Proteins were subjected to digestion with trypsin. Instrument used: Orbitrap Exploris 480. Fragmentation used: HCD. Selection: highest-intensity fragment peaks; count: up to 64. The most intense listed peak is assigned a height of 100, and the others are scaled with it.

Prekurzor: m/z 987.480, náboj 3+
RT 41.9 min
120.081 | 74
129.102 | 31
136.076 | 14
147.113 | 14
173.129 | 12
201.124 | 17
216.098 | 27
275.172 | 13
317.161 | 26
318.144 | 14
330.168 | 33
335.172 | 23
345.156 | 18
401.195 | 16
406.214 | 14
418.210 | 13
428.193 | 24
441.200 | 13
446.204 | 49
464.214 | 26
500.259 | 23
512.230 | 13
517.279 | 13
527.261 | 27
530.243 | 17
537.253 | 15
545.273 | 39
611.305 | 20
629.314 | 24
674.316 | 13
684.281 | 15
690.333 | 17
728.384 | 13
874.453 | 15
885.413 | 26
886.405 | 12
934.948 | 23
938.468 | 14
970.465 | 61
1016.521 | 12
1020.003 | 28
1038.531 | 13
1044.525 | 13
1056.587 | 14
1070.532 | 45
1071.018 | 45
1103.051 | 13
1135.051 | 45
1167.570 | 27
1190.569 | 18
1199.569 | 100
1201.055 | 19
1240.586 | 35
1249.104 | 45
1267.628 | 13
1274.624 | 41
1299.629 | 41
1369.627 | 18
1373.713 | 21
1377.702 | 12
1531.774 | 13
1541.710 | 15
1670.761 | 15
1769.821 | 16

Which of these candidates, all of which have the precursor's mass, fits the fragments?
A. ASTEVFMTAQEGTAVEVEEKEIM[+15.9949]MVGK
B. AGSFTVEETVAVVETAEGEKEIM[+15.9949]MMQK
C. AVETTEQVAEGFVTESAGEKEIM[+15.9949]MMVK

Answer B: AGSFTVEETVAVVETAEGEKEIM[+15.9949]MMQK. The b and y ion matches total 2 for A, 21 for B and 2 for C.

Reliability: fairly confident, 85%
Other possibilities: AGSFTVEETVAVVETAEGEKEIMM[+15.9949]MQK (doubtful, 5%)
Assigned peaks under the best match: 147.11 -> y1 | 275.17 -> y2 | 406.21 -> y3 | 537.25 -> y4 | 684.28 -> y5 | 1240.59 -> y10 | 1369.63 -> y11 | 1541.71 -> y13 | 1670.76 -> y14 | 1769.82 -> y15 | 885.41 -> y15^2 | 934.95 -> y16^2 | 970.47 -> y17^2 | 1020.00 -> y18^2 | 1070.53 -> y19^2 | 1135.05 -> y20^2 | 1199.57 -> y21^2 | 1249.10 -> y22^2 | 1299.63 -> y23^2 | 216.10 -> b3 | 464.21 -> b5 | 129.10 -> y1-H2O | 938.47 -> y17-CH4SO^2 | 1038.53 -> y19-CH4SO^2 | 1103.05 -> y20-CH4SO^2 | 1167.57 -> y21-CH4SO^2 | 1190.57 -> y21-H2O^2 | 1267.63 -> y23-CH4SO^2 | 345.16 -> b4-H2O | 446.20 -> b5-H2O | 545.27 -> b6-H2O | 674.32 -> b7-H2O | 173.13 -> internal-TV-CO | 201.12 -> internal-TV | 120.08 -> Imm-F
Likely co-fragmented peptide: TLDISAVSNAQAIADEVEK (2+), giving 330.17 -> b3 | 690.33 -> y6 | 874.45 -> y8 | 1274.62 -> y12 | 1531.77 -> y15